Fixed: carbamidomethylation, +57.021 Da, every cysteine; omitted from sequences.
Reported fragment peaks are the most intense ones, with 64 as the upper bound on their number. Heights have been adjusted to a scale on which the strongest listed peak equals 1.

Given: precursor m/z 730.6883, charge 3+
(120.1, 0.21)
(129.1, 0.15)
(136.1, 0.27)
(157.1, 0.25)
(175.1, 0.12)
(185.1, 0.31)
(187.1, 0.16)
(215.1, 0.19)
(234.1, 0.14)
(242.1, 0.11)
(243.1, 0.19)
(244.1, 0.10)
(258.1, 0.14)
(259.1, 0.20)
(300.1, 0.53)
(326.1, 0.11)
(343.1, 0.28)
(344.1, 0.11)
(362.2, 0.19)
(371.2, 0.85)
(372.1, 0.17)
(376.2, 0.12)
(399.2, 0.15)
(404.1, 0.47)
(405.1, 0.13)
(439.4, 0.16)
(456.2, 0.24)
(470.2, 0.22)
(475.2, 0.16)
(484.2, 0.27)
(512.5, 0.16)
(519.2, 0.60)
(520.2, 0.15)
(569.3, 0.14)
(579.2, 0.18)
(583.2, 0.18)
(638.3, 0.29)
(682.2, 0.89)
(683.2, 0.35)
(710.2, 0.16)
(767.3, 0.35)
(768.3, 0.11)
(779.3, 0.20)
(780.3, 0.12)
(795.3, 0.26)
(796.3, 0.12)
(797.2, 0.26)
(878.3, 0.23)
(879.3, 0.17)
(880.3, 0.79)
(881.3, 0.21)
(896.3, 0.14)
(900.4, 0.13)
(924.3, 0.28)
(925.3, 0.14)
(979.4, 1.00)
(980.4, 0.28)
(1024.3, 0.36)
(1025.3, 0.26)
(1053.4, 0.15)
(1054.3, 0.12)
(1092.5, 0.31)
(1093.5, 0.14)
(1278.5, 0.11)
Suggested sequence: DVVHQMSVQLEELYN[Deamidated]GATR [0.98]
Molecular formula: C93H148N26O33S | Calculated mass: 2189.0423 Da | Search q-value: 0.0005 | Source protein: DnaJ-like-2, isoform A (Droj2, Q9VFV9) | Species: Drosophila melanogaster | Measured neutral mass: 2189.043 Da | Order not fixed by the main ion series: D1-V2, V3-Q5, G16-T18
Ion assignments: 136.1 (imm(Y)), 157.1 (y1-H2O), 175.1 (y1), 187.1 (a2), 215.1 (b2), 258.1 (y2-H2O), 259.1 (y2-NH3), 399.2 (b7++), 404.1 (y4), 405.1 (y4 13C), 519.2 (y5), 520.2 (y5 13C), 569.3 (b10++), 579.2 (b5), 682.2 (y6), 683.2 (y6 13C), 710.2 (b6), 779.3 (b7-H2O), 795.3 (y7), 796.3 (y7 13C), 797.2 (b7), 878.3 (b8-H2O), 896.3 (b8), 924.3 (y8), 925.3 (y8 13C), 979.4 (y17-H2O++), 1024.3 (b9), 1025.3 (b9 13C), 1053.4 (y9), 1054.3 (y9 13C)

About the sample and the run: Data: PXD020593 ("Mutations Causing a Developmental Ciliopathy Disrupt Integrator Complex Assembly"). Species listed for the study: Drosophila melanogaster and Homo sapiens. Sample conditions: strain: S2. Digest: trypsin. Data were collected on Orbitrap Fusion. Low-resolution MS/MS; allow 0.5 m/z on fragment masses.